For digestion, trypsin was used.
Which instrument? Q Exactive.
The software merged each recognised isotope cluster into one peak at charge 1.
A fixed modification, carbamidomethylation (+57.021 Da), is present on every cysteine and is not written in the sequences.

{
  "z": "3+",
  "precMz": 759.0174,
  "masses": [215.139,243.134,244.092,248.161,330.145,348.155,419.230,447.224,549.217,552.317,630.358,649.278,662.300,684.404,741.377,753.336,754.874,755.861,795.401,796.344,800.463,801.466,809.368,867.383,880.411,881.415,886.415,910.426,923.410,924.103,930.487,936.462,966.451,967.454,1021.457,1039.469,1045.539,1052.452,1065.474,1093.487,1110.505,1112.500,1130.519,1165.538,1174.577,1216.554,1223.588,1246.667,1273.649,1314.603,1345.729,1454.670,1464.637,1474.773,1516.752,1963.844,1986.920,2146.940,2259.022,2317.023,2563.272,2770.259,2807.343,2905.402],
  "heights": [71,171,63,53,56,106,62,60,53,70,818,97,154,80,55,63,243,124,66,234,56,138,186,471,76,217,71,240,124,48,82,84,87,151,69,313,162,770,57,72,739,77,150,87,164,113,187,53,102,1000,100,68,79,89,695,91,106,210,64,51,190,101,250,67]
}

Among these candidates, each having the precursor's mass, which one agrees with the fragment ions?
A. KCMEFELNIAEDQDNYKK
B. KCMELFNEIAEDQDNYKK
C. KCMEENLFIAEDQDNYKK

Candidate B.

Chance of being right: 99%
Matched peaks:
* 552.317 = y4
* 795.401 = y6
* 910.426 = y7
* 1039.469 = y8
* 1110.505 = y9
* 1223.588 = y10
* 1986.920 = y16
* 2146.940 = y17
* 549.217 = b4
* 662.300 = b5
* 809.368 = b6
* 923.410 = b7
* 1052.452 = b8
* 1165.538 = b9
* 1021.457 = y8-H2O
* 1093.487 = y9-NH3
* 796.344 = b13-NH3²⁺
* 753.336 = precursor-NH3³⁺